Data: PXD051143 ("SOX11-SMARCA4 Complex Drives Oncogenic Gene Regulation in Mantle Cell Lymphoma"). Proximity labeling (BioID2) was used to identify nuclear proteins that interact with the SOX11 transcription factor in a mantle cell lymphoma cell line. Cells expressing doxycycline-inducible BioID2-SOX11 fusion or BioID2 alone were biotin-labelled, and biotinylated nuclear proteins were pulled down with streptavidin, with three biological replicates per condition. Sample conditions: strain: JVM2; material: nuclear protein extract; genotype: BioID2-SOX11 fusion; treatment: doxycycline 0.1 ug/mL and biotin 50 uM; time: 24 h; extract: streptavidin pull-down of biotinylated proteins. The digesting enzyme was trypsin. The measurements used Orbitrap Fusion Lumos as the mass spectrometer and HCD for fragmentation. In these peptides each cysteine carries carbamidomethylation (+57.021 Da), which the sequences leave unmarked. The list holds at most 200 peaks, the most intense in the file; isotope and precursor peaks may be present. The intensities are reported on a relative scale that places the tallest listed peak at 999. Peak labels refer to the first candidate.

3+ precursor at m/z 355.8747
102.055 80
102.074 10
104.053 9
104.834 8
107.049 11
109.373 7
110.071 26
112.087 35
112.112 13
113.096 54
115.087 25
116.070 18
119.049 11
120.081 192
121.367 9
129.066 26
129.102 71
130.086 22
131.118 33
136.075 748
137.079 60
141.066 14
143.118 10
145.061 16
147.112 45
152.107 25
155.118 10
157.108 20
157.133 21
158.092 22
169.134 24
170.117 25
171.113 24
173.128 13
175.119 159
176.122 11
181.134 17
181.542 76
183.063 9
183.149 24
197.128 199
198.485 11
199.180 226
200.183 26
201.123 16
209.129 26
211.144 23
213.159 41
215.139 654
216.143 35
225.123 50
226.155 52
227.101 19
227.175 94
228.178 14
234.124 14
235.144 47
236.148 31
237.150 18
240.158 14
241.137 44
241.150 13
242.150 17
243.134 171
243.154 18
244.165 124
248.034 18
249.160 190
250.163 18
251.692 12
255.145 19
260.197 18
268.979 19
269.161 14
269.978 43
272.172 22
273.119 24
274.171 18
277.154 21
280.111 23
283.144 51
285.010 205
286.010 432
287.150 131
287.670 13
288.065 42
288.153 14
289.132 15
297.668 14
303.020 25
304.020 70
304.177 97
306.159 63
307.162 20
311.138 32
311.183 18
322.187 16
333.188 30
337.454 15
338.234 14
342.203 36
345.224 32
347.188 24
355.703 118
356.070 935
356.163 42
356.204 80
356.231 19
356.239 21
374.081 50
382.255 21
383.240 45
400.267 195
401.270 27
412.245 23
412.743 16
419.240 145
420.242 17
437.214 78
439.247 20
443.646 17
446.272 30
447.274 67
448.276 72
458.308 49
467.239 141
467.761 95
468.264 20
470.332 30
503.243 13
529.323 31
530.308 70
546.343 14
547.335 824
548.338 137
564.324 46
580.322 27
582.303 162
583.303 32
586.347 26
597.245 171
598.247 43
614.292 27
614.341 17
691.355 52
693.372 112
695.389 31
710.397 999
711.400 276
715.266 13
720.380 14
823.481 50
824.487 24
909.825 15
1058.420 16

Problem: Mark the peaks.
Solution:
ion	m/z
y1 +K	147.112
y2 +P	244.165
y3 +R	400.267
y4 +F	547.335
y4^2	274.171
y5 +Y	710.397
y6 +L	823.481
y6^2	412.245
b2 +LE	243.134
y1-18	129.102
y1-17	130.086
y2-18	226.155
y3-18	382.255
y3-17	383.240
y4-18	529.323
y4-17	530.308
y5-17	693.372
y5-17^2	347.188
y7-18^2	467.761
b2-18	225.123
a2	215.139
int(LY-28)	249.160
int(LY)	277.154
int(YF-28)	283.144
int(FR)	304.177
int(YF)	311.138
int(YFR)	467.239
int(LYFR)	580.322
immonium E	102.055
immonium R-17	112.087
immonium F	120.081
immonium Y	136.075
immonium Y M+1	137.079
a2 M+1	216.143
int(LY-28) M+1	250.163
y3 M+1	401.270
y6^2 M+1	412.743
y7-18^2 M+1	468.264
y4 M+1	548.338
y5 M+1	711.400
y6 M+1	824.487

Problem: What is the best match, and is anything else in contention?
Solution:
1. LELYFRPK (high)

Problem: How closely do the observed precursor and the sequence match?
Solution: The error is +0.4 ppm, given a calculated m/z of 355.8746.

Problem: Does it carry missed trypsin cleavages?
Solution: No, none.

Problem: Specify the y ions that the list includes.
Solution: y1, y2, y3, y4, y5 and y6.